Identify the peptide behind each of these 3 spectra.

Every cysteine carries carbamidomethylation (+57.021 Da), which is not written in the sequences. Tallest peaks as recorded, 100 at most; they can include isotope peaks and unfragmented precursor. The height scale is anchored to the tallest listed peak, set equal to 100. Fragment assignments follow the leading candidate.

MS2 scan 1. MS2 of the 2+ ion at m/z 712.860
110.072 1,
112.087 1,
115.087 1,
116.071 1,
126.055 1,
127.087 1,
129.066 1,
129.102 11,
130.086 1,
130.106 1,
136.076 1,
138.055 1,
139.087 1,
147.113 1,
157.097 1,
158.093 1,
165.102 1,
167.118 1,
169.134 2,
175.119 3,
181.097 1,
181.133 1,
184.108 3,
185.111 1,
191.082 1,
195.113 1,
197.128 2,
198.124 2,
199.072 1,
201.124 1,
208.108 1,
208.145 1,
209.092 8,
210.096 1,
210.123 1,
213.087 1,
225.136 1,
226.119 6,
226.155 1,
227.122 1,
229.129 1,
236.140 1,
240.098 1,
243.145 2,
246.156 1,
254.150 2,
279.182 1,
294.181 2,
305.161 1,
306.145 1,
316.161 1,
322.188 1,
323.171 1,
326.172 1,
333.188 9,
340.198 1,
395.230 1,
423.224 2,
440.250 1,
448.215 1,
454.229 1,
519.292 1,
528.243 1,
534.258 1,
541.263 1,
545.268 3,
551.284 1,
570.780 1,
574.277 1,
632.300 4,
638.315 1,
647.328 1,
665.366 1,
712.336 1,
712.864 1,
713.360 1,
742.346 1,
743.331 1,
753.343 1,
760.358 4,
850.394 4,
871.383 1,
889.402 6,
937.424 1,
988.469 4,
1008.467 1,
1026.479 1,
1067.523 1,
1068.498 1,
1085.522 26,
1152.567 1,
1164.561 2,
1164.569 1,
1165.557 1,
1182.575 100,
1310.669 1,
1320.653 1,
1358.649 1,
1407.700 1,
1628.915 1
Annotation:
175.119 y1
246.156 y2
333.188 y3
448.215 y4
545.268 y5
632.300 y6
760.358 y7
889.402 y8
988.469 y9
1085.522 y10
1182.575 y11
1310.669 y12
243.145 b2
340.198 b3
665.366 b6
158.093 y1-NH3
229.129 y2-NH3
316.161 y3-NH3
528.243 y5-NH3
742.346 y7-H2O
743.331 y7-NH3
871.383 y8-H2O
1068.498 y10-NH3
534.258 y10-H2O++
1164.561 y11-H2O
647.328 y12-NH3++
225.136 b2-H2O
226.119 b2-NH3
322.188 b3-H2O
323.171 b3-NH3
519.292 b5-NH3
712.864 prec++
167.118 int PP-CO
169.134 int PV-CO
195.113 int PP
197.128 int PV
213.087 int PD
226.155 int KP
294.181 int PPV
326.172 int PVE
423.224 int PPVE
454.229 int PVEQ
541.263 int PVEQS
551.284 int PPVEQ
638.315 int PPVEQS
112.087 immonium R-NH3
227.122 b2-NH3 iso1
713.360 prec++ iso1
1165.557 y11-H2O iso1
Proposed sequence: NKPPVEQSPDSAR
Probability: 0.99
Share of listed intensity explained: 80%
Bonds covered: 12 of 12
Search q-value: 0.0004
Observed mass: 1423.705 Da
Order not shown by the fragments: none

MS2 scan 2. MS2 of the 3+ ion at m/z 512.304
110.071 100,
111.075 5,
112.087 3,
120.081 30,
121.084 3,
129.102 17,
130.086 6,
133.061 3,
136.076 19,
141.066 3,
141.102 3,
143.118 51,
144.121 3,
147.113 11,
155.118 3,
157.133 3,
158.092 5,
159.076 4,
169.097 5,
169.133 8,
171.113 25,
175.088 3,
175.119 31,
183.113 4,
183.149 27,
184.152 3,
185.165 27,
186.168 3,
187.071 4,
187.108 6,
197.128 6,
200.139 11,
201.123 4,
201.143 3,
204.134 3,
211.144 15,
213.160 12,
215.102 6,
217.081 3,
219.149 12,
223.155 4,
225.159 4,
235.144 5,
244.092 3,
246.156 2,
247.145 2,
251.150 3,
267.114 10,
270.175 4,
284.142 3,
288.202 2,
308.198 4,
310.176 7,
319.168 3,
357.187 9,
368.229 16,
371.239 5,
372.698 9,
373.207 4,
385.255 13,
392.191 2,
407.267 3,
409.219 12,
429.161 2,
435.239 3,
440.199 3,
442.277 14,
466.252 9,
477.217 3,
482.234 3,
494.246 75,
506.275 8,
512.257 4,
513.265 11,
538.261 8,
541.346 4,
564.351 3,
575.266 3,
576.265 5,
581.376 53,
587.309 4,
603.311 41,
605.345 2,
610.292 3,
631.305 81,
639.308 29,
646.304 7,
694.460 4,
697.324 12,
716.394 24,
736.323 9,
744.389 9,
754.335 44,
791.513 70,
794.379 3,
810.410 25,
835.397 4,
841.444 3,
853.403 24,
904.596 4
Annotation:
175.119 y1
288.202 y2
385.255 y3
581.376 y5
694.460 y6
791.513 y7
904.596 y8
357.187 b3
494.246 b4
631.305 b5
744.389 b6
372.698 b6++
841.444 b7
158.092 y1-NH3
368.229 y3-NH3
564.351 y5-NH3
477.217 b4-NH3
466.252 a4
603.311 a5
716.394 a6
169.133 int PV-CO
183.149 int LP-CO
197.128 int PV
211.144 int LP
223.155 int HL-CO
251.150 int HL
308.198 int PLP
407.267 int PLPV
110.071 immonium H
112.087 immonium R-NH3
111.075 immonium H iso1
184.152 int LP-CO iso1
Proposed sequence: RAEHHLPLPVPLR
Probability: 0.99
Share of listed intensity explained: 52%
Bonds covered: 9 of 12
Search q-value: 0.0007
Observed mass: 1533.890 Da
Order not shown by the fragments: R1-E3, P9-V10

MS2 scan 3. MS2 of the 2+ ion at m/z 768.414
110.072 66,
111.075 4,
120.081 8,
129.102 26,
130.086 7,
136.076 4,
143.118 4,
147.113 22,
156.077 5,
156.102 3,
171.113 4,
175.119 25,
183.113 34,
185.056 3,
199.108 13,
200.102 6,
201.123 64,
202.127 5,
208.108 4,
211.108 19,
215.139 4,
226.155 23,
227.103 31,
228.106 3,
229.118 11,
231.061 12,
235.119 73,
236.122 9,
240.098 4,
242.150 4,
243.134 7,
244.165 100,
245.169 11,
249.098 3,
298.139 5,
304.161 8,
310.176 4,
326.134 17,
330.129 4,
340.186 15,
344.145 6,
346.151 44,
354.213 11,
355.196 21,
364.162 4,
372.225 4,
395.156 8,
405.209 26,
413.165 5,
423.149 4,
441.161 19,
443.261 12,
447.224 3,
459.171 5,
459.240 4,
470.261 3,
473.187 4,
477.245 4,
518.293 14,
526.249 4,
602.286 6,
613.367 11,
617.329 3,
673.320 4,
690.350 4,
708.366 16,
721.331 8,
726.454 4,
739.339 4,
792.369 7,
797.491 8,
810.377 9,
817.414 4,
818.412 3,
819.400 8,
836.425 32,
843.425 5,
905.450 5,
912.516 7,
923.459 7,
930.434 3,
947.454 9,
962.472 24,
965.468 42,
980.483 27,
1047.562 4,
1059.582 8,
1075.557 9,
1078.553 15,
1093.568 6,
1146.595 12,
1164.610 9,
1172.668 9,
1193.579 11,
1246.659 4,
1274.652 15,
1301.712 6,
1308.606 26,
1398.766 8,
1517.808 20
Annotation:
147.113 y1
244.165 y2
372.225 y3
443.261 y4
613.367 y6
726.454 y7
797.491 y8
912.516 y9
1059.582 y10
1172.668 y11
1301.712 y12
1398.766 y13
235.119 b2
364.162 b3
477.245 b4
739.339 b6
810.377 b7
923.459 b8
980.483 b9
1093.568 b10
1164.610 b11
129.102 y1-H2O
130.086 y1-NH3
226.155 y2-H2O
354.213 y3-H2O
355.196 y3-NH3
346.151 b3-H2O
459.240 b4-H2O
721.331 b6-H2O
792.369 b7-H2O
905.450 b8-H2O
962.472 b9-H2O
1075.557 b10-H2O
1146.595 b11-H2O
1274.652 b12-H2O
143.118 int LG-CO
171.113 int LG
199.108 int PE-CO
200.102 int AQ
215.139 int EL-CO
227.103 int PE
242.150 int ALG
243.134 int EL
340.186 int PEL
447.224 int LFDA
602.286 int PELFD
673.320 int PELFDA
110.072 immonium H
120.081 immonium F
111.075 immonium H iso1
228.106 int PE iso1
236.122 b2 iso1
245.169 y2 iso1
Proposed sequence: HPELFDALGIAQPK
Probability: 0.99
Share of listed intensity explained: 58%
Bonds covered: 13 of 13
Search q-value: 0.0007
Observed mass: 1534.813 Da
Order not shown by the fragments: none

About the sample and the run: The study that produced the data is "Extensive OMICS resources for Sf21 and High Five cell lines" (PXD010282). The study covers Spodoptera frugiperda and Trichoplusia ni. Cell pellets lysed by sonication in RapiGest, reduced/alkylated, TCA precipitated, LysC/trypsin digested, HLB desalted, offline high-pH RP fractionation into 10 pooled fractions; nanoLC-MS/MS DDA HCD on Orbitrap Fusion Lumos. Protease used: trypsin. Fragment peaks have been charge-reduced to 1+ wherever their charge could be determined.